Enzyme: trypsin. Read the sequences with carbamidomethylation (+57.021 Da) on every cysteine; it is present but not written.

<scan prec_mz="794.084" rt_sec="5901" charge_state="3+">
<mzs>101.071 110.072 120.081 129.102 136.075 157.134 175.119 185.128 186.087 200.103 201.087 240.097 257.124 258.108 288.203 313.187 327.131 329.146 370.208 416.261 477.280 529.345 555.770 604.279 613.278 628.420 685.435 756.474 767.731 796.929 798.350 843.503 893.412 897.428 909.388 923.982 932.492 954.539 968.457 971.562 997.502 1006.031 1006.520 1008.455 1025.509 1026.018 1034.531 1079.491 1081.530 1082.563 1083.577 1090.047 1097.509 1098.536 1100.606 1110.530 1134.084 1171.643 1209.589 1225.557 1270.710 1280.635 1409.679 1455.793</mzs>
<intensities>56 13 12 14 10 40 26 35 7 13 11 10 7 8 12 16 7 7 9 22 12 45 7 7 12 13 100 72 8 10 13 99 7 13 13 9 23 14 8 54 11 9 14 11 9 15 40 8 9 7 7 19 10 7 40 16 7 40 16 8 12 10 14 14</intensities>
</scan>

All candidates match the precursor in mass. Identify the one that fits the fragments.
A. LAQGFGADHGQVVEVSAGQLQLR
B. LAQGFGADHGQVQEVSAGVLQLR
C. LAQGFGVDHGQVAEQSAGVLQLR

Choose C, LAQGFGVDHGQVAEQSAGVLQLR. Count of matched b and y ions: 16 for A, 16 for B and 24 for C.

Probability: 0.99
Assigned peaks: 101.071 is imm(Q), 110.072 is imm(H), 120.081 is imm(F), 157.134 is a2, 175.119 is y1, 185.128 is b2, 186.087 is QG internal, 200.103 is AQ internal, 201.087 is AE internal, 240.097 is EQ-18 internal, 257.124 is AQG internal, 258.108 is EQ internal, 288.203 is y2, 313.187 is b3, 329.146 is AEQ internal, 370.208 is b4, 416.261 is y3, 477.280 is y9-18(2+), 529.345 is y4, 555.770 is b11(2+), 628.420 is y5, 685.435 is y6, 756.474 is y7, 796.929 is y15(2+), 843.503 is y8, 923.982 is y18-17(2+), 932.492 is y18(2+), 954.539 is y9-17, 971.562 is y9, 997.502 is y19-17(2+), 1026.018 is y20-17(2+), 1034.531 is y20(2+), 1083.577 is y10-17, 1090.047 is y21-17(2+), 1100.606 is y10, 1110.530 is b11, 1134.084 is y22(2+), 1171.643 is y11, 1270.710 is y12, 1280.635 is b13, 1409.679 is b14, 1455.793 is y14